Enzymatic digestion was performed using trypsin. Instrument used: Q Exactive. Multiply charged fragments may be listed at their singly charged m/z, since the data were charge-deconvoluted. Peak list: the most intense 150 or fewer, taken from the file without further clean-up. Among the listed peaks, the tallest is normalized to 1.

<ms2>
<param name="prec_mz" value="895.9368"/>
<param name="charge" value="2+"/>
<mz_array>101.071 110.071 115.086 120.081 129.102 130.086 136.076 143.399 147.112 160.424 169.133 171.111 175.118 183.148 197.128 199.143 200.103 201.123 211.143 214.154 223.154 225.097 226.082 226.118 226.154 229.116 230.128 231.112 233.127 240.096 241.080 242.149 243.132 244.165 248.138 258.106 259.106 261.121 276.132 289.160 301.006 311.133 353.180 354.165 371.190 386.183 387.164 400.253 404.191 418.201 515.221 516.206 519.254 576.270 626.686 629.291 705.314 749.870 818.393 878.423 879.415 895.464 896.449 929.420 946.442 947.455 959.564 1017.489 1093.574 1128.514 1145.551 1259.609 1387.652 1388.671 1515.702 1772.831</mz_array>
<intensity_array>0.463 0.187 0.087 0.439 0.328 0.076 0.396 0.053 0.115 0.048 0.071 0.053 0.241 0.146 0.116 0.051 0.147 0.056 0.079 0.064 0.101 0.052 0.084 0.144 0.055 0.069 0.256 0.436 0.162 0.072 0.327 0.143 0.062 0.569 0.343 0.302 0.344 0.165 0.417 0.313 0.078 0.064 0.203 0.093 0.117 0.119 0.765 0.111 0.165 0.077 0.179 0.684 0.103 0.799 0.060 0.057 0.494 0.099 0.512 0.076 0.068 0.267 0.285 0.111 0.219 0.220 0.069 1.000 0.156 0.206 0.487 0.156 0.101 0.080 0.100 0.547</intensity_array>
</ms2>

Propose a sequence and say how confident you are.
- QFQELQAQLEGTENR (very high)

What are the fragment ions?
175.118 -> y1+, 289.160 -> y2+, 418.201 -> y3+, 519.254 -> y4+, 576.270 -> y5+, 705.314 -> y6+, 818.393 -> y7+, 946.442 -> y8+, 1017.489 -> y9+, 1145.551 -> y10+, 276.132 -> b2+, 404.191 -> b3+, 929.420 -> y8-NH3+, 1128.514 -> y10-NH3+, 259.106 -> b2-NH3+, 386.183 -> b3-H2O+, 387.164 -> b3-NH3+, 515.221 -> b4-H2O+, 516.206 -> b4-NH3+, 629.291 -> b5-NH3+, 101.071 -> a1+, 248.138 -> a2+, 200.103 -> int QA, 214.154 -> int LQ-CO, 240.096 -> int QE-H2O, 242.149 -> int LQ, 243.132 -> int EL, 258.106 -> int QE, 353.180 -> int QEL-H2O, 371.190 -> int QEL, 120.081 -> immonium F